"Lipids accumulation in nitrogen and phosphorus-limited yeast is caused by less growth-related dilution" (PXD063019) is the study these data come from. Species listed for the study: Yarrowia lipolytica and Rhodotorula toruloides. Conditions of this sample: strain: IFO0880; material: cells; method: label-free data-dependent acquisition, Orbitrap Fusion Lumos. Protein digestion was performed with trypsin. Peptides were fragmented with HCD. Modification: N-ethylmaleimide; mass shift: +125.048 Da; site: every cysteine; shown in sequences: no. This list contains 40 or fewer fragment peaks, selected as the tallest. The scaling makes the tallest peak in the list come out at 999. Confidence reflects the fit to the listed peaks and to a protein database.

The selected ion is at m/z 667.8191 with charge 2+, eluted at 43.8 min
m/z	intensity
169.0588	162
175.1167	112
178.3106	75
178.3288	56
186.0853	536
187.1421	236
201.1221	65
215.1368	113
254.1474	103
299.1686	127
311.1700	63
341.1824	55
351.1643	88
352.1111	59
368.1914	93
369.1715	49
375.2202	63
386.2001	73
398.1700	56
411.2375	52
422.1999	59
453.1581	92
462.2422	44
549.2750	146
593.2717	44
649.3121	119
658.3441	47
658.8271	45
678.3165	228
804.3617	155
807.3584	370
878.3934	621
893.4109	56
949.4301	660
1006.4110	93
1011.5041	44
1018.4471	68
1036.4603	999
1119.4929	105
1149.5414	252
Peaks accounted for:
175.1167  y1 +R
462.2422  y3 +WT
549.2750  y4 +S
678.3165  y5 +E
807.3584  y6 +E
878.3934  y7 +A
949.4301  y8 +A
1036.4603  y9 +S
1149.5414  y10 +L
186.0853  b2 +AN
299.1686  b3 +L
386.2001  b4 +S
1018.4471  y9-H2O
169.0588  b2-NH3
368.1914  b4-H2O
369.1715  b4-NH3
201.1221  internal LS
Best hit: ANLSAAEESWTR (confidence 99%)
Modified residues: none; Chemical formula: C56H87N17O21; Precursor error: -1.9 ppm; Backbone bonds with an ion: 9 of 11; Protein: BY PROTMAP: gi|472585579|gb|EMS23130.1| nucleoprotein TPR [Rhodosporidium toruloides NP11] gi|647400737|emb|CDR46462.1| RHTO0S12e04720g1_1 [Rhodosporidium toruloides] (FGENESH: predicted gene_14.70, A0A0K3CLX6); Protein positions: 1097-1108; Measured neutral mass: 1333.624 Da; Residues the ladder does not order: A1-N2, W10-T11